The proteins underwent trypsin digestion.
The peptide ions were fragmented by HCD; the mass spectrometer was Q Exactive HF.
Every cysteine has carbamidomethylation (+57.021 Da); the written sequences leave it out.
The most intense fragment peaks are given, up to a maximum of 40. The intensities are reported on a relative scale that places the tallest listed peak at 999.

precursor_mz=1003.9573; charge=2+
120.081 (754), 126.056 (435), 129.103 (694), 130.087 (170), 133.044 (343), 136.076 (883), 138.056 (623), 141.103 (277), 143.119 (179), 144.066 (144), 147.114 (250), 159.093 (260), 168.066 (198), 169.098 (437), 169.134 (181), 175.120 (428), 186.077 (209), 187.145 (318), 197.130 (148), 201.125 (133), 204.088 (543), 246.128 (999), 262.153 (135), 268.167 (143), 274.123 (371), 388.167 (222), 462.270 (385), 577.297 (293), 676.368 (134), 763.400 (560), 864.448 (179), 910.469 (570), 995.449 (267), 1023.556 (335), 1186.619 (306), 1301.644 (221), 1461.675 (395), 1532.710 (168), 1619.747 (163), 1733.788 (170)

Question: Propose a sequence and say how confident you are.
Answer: CINSACDYLFSVDSLSR (confidence 99%)

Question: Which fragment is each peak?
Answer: 246.13 is a2; 136.08 is Y immonium; 120.08 is F immonium; 910.47 is y8; 763.40 is y7; 175.12 is y1; 1461.68 is y12; 462.27 is y4; 274.12 is b2; 133.04 is a1; 1023.56 is y9; 1186.62 is y10; 577.30 is y5; 995.45 is precursor-NH3²⁺; 388.17 is b3; 1301.64 is y11; 1733.79 is y15; 1532.71 is y13; 1619.75 is y14; 262.15 is y2; 676.37 is y6; 201.13 is internal-SL

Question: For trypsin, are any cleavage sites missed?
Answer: None.

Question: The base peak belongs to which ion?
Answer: mz=246.128; ion=a2; description=the first 2 residues (CI), charge 1+, minus CO